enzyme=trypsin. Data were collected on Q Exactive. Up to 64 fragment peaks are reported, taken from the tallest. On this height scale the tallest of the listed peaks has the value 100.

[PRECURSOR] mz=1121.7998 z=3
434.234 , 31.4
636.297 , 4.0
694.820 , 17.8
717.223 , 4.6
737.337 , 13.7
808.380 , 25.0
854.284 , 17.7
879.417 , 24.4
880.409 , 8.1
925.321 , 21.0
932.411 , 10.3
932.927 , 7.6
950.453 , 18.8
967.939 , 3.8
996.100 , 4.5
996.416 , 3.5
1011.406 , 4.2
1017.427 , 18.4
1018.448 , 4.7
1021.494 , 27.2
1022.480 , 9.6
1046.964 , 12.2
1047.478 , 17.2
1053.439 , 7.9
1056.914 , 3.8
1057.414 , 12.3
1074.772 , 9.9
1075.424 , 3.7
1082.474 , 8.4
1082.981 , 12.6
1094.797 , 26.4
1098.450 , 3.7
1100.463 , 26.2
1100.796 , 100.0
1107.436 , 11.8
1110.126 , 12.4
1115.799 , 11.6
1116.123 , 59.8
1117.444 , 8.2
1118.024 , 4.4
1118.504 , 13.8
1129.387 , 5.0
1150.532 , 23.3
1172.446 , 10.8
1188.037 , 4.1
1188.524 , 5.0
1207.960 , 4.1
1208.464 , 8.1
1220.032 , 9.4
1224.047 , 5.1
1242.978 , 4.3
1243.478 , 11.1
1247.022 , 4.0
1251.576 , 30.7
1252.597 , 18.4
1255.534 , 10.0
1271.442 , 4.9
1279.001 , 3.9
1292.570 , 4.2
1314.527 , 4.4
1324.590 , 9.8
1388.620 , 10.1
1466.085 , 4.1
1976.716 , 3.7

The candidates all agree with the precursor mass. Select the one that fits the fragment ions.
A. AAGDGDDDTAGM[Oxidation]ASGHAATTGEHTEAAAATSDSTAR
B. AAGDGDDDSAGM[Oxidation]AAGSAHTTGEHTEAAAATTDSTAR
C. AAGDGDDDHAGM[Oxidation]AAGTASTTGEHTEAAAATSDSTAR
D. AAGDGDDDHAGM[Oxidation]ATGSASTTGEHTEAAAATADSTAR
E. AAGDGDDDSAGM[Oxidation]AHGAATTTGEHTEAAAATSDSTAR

Answer: C (AAGDGDDDHAGM[Oxidation]AAGTASTTGEHTEAAAATSDSTAR). The number of matched b and y ions is 15 for A, 2 for B, 27 for C, 9 for D and 15 for E.

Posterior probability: 99%
Fragment matches: 434.234 -> y4, 636.297 -> y6, 737.337 -> y7, 808.380 -> y8, 879.417 -> y9, 950.453 -> y10, 1021.494 -> y11, 1150.532 -> y12, 1251.576 -> y13, 1388.620 -> y14, 694.820 -> y14²⁺, 932.411 -> y19²⁺, 967.939 -> y20²⁺, 1018.448 -> y21²⁺, 1046.964 -> y22²⁺, 1082.474 -> y23²⁺, 1118.024 -> y24²⁺, 1220.032 -> y26²⁺, 1255.534 -> y27²⁺, 717.223 -> b8, 854.284 -> b9, 925.321 -> b10, 1129.387 -> b12, 1271.442 -> b14, 1056.914 -> b23²⁺, 1107.436 -> b24²⁺, 1242.978 -> b27²⁺, 1188.037 -> y26-CH4SO²⁺, 1247.022 -> y27-NH3²⁺, 1098.450 -> b24-H2O²⁺, 1100.463 -> precursor-CH4SO³⁺, 1115.799 -> precursor-H2O³⁺, 1116.123 -> precursor-NH3³⁺, 1082.981 -> y23²⁺+i, 1243.478 -> b27²⁺+i